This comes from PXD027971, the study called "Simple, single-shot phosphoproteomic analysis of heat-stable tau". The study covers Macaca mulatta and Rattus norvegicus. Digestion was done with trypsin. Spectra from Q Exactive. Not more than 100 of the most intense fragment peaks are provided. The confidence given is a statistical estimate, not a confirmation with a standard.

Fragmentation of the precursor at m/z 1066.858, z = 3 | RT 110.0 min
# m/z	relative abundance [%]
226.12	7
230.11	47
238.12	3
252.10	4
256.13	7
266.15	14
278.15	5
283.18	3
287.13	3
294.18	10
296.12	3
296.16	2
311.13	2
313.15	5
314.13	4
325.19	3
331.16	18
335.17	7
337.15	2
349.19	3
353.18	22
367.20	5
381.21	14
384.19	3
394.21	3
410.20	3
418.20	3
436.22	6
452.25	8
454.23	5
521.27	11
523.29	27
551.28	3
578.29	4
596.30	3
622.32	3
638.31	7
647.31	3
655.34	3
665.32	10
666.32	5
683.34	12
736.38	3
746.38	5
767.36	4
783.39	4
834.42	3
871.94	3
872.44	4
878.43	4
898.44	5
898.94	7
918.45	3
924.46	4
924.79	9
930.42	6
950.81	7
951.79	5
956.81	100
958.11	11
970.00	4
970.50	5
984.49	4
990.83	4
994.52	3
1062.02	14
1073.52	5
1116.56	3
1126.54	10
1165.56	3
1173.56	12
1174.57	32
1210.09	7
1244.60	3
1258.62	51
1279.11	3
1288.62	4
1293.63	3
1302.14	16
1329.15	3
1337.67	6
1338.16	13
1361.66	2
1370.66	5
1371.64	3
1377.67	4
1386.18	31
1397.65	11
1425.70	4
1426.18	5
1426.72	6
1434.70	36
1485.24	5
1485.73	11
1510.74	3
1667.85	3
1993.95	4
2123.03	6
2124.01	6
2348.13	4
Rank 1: TQTPPASPAPQPTEERLPSSPVYEDAASFK - high
Matched intensity: 77%
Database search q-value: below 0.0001
From protein: Src substrate cortactin (CTTN, A0A1D5RDP4)
Protein's organism: Macaca mulatta
Observed mass: 3197.552 Da
Residues whose order the peaks leave open: T1-Q2, P10-Q11, P12-E14, E15-R16, P18-S20, P21-V22, F29-K30
Labelled peaks: internal PQ (226.12), b2+ (230.11), internal PAS-H2O (238.12), internal PAS (256.13), internal PPA (266.15), y2+ (294.18), b3-H2O+ (313.15), b3-NH3+ (314.13), b3+ (331.16), internal PPAS (353.18), internal TPPA (367.20), y3+ (381.21), y7++ (384.19), internal PAPQ (394.21), b4-H2O+ (410.20), y4+ (452.25), internal PPASPA (521.27), y5+ (523.29), b6-H2O+ (578.29), b6+ (596.30), y6+ (638.31), a7+ (655.34), b7-H2O+ (665.32), b7-NH3+ (666.32), b7+ (683.34), y7+ (767.36), y16++ (898.44), y16++ isotope (898.94), y8+ (930.42), y27+++ (956.81), b19-H2O++ (984.49), y19++ (1062.02), y10+ (1126.54), y21-H2O++ (1165.56), y21++ (1174.57), y22++ (1210.09), y23++ (1258.62), y24-NH3++ (1293.63), y24++ (1302.14), y25-NH3++ (1329.15), y25++ (1337.67), y25++ isotope (1338.16), y26-NH3++ (1377.67), y26++ (1386.18), y13+ (1397.65), y27-H2O++ (1425.70), y27-NH3++ (1426.18), y27++ (1434.70), y28++ (1485.24), y28++ isotope (1485.73), y14+ (1510.74), y19+ (2123.03), y21+ (2348.13)